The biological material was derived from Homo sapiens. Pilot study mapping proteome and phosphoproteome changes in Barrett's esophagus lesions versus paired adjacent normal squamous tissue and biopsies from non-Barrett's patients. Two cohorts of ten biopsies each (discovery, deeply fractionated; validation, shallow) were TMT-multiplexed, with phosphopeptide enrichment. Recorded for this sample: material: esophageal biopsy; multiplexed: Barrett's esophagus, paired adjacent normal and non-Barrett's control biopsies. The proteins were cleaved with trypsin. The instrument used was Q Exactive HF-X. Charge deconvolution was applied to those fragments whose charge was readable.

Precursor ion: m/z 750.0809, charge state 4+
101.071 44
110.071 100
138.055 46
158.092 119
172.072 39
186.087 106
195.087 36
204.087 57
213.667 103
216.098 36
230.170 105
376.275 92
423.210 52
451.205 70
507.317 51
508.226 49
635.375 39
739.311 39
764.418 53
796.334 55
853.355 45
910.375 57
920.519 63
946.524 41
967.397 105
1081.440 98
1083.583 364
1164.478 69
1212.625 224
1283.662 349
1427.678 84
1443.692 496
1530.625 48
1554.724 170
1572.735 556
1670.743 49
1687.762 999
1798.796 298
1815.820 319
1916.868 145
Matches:
- NAAGHGSSGGGGGNTQDEC(cam)AEYREQMK(tmt), very high
Mass error: +0.2 ppm | Intensity explained: 94% | Bonds covered: 21 of 26 | Protein's organism: Homo sapiens | Residues whose order the peaks leave open: N1-A2, A3-H5, S7-G9
Labelled peaks: 101.071 [immonium Q]; 110.071 [immonium H]; 158.092 [a2]; 172.072 [internal GN]; 186.087 [b2]; 195.087 [internal GH]; 216.098 [internal NT]; 230.170 [cleaved tag]; 376.275 [y1]; 423.210 [a5]; 451.205 [b5]; 507.317 [y2]; 508.226 [b6]; 635.375 [y3]; 739.311 [b9]; 764.418 [y4]; 796.334 [b10]; 853.355 [b11]; 910.375 [b12]; 920.519 [y5]; 967.397 [b13]; 1081.440 [b14]; 1083.583 [y6]; 1164.478 [b15-H2O]; 1212.625 [y7]; 1283.662 [y8]; 1443.692 [y9]; 1554.724 [y10-H2O]; 1572.735 [y10]; 1670.743 [y11-NH3]; 1687.762 [y11]; 1798.796 [y12-NH3]; 1815.820 [y12]; 1916.868 [y13]